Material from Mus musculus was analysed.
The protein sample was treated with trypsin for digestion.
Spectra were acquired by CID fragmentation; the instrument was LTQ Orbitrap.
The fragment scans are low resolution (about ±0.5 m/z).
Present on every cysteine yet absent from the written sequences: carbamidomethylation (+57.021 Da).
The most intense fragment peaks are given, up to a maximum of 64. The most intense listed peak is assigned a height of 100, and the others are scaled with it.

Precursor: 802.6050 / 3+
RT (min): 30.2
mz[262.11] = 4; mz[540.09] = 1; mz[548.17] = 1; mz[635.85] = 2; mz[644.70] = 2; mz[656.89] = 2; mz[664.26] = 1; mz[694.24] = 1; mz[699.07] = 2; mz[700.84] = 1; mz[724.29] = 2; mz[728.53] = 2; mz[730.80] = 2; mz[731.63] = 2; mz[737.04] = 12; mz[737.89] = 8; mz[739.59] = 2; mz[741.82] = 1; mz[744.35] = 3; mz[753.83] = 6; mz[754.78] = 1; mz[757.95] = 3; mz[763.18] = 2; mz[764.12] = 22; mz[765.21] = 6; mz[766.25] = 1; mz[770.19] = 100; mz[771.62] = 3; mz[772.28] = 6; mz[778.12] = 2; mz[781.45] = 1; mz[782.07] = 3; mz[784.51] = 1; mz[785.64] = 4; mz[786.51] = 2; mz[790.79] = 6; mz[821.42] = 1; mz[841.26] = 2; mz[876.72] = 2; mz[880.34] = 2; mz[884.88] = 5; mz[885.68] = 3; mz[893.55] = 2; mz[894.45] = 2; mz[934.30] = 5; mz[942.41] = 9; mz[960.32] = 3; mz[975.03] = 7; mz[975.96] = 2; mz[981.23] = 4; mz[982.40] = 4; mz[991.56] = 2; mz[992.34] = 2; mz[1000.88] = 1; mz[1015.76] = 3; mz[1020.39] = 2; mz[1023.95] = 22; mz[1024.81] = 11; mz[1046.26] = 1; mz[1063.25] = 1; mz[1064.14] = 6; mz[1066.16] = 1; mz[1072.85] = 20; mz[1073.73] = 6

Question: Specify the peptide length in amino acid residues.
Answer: Number of residues: 19.

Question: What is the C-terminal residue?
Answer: K, lysine.

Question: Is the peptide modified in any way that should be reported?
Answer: Yes, modified as follows: phosphorylation on S5 and phosphorylation on S8.

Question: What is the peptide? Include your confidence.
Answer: TCYDS[Phospho]EDS[Phospho]GHLTDSECNQK (very likely, 95%)

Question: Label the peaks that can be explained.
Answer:
981.23 y8
728.53 y12^2
785.64 y13^2
991.56 y16^2
1072.85 y17^2
262.11 b2
764.12 b12^2
737.04 y13-98^2
884.88 y15-98^2
942.41 y16-98^2
1023.95 y17-98^2
772.28 b13-98^2
960.32 b16-98^2
770.19 p-98^3